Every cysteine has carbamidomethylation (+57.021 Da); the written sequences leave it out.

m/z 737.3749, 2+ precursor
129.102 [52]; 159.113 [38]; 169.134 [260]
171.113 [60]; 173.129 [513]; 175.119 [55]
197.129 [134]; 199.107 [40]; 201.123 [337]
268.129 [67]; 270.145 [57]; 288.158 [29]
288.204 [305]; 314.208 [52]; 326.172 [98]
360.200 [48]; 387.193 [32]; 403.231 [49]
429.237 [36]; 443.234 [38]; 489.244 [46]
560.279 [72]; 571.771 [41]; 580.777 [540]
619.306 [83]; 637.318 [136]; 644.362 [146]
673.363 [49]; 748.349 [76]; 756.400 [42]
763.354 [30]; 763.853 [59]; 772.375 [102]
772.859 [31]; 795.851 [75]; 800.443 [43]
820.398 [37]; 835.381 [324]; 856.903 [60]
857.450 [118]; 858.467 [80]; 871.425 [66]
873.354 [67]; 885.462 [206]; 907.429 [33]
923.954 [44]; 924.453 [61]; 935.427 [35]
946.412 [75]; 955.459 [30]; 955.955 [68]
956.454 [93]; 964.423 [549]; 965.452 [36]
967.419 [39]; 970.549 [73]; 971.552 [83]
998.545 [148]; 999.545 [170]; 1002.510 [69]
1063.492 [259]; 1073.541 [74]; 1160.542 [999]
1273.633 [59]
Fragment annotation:
175.119: y1
288.204: y2
403.231: y3
619.306: y5
748.349: y6
835.381: y7
964.423: y8
1063.492: y9
1160.542: y10
580.777: y10++
1273.633: y11
637.318: y11++
201.123: b2
314.208: b3
946.412: y8-H2O
571.771: y10-H2O++
173.129: a2
169.134: internal PV-CO
197.129: internal PV
326.172: internal PVE
Suggested sequence: SLLPVESETDDLR, 0.99
Mods: none
Theoretical neutral mass: 1472.7359 Da
Error: -0.4 ppm
Explained intensity: 63%
Bonds covered: 10 of 12
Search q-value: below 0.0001
Protein match: K(+) efflux antiporter 2 (KIW84_045189, A0A9D4XHX9)
Species: Pisum sativum
Neutral mass: 1472.735 Da

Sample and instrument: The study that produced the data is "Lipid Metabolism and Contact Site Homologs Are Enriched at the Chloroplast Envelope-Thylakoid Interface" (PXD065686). The sample is from Lathyrus oleraceus. Sample conditions: material: chloroplast membrane fraction; extract: sucrose gradient membrane fraction, in-gel tryptic digest. Peptides were produced with trypsin as the protease. The spectra were recorded on Orbitrap Eclipse.